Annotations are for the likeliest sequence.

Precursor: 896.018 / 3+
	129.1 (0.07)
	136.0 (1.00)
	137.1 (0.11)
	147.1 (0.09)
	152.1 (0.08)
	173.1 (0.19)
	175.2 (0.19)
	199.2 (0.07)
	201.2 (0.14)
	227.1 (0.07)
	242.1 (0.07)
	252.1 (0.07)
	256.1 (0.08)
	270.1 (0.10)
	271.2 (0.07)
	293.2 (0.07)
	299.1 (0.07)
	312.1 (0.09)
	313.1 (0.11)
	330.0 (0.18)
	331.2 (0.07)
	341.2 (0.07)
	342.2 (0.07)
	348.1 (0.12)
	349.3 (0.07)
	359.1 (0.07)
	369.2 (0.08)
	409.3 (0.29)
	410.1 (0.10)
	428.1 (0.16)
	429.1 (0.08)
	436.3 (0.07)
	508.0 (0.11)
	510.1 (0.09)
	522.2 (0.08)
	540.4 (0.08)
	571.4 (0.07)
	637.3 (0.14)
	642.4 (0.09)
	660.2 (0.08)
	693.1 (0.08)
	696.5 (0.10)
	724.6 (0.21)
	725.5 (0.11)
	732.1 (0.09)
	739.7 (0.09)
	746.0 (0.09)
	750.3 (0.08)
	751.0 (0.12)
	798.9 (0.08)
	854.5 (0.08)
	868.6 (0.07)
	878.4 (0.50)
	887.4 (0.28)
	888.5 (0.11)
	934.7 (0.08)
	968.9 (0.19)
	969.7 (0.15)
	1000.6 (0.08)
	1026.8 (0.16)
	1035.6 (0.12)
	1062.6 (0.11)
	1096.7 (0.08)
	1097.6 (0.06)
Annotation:
y1 +R: 175.2
y3 +AY: 409.3
y5 +ID: 637.3
y6 +S: 724.6
y7 +Y: 887.4
y8 +L: 1000.6
y11++ +RDL: 693.1
b2 +AE: 201.2
y9-NH3: 1096.7
y15-H3PO4++: 878.4
y16-H3PO4++: 934.7
b3-H3PO4: 270.1
b4-H3PO4: 341.2
a2: 173.1
y18+++ or y12++: 750.3
imm(Y): 136.0
y3 isotope: 410.1
y6 isotope: 725.5
y7 isotope: 888.5
y9-NH3 isotope: 1097.6
Top candidate: AES(ph)ADS(ph)LGS(ph)EDRDLLYSIDAYR
P(correct): 0.99
Other contenders: none in contention
PTMs: phosphorylation on S3, phosphorylation on S6 and phosphorylation on S9; Calculated monoisotopic mass: 2685.0286 Da; From protein: Anillin (Anln, Q8K298); Taxon: Mus musculus; Residues the ladder does not order: A1-E2, S3-D11, R12-L14, I18-D19, A20-Y21

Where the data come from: The biological material was derived from Mus musculus. Spectra from Orbitrap Fusion Lumos. Low-resolution MS/MS; allow 0.5 m/z on fragment masses.